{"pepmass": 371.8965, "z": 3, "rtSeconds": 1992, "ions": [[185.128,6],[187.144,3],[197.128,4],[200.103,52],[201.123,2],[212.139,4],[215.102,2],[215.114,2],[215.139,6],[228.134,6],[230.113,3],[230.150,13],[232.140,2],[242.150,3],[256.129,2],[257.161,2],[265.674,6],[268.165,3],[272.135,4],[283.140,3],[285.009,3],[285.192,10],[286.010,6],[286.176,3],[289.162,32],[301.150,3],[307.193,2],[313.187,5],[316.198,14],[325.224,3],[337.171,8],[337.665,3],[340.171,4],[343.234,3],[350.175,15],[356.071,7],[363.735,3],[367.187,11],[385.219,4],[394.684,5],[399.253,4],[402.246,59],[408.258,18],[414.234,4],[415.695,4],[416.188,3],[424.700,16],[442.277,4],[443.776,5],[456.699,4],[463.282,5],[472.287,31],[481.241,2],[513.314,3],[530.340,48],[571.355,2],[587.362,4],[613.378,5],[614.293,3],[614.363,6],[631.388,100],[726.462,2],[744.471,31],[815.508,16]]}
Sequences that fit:
1. GLGAALTKLGGR - very high
Modified residues: none; Calculated monoisotopic mass: 1112.6666 Da; Precursor error: +1.0 ppm; Matched intensity: 80%; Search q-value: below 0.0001; From protein: ATP synthase-like protein (CTHT_0058350, G0SCT4); Species: Chaetomium thermophilum; Neutral mass: 1112.668 Da
Peak assignments: 631.388 is y(6), 402.246 is y(4), 200.103 is internal GAA, 530.340 is y(5), 289.162 is y(3), 472.287 is y(10)++, 744.471 is y(7), 408.258 is y(8)++, 815.508 is y(8), 316.198 is y(6)++, 230.150 is internal TK, 215.139 is internal LT, 265.674 is y(5)++, 614.363 is y(6)-NH3, 185.128 is internal AL, 228.134 is b(3), 463.282 is y(10)-H2O++, 313.187 is internal LGAA, 443.776 is y(9)++, 613.378 is y(6)-H2O, 385.219 is y(4)-NH3, 197.128 is internal LT-H2O, 212.139 is internal TK-H2O, 399.253 is y(8)-H2O++, 272.135 is y(3)-NH3, 268.165 is internal ALT-H2O, 513.314 is y(5)-NH3, 286.176 is internal ALT, 363.735 is y(7)-H2O++, 187.144 is internal LT-CO, 343.234 is internal LTK, 242.150 is internal LGA, 325.224 is internal LTK-H2O, 232.140 is y(2), 257.161 is y(5)-NH3++, 726.462 is y(7)-H2O, 307.193 is y(6)-H2O++, 215.114 is y(2)-NH3

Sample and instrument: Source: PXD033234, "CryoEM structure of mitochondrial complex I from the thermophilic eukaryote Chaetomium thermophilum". The sample analysed here came from Thermochaetoides thermophila. Sample details: material: purified mitochondrial complex I. Proteins were proteolysed with trypsin. Fragment spectra were generated by HCD and measured on Orbitrap Fusion Lumos.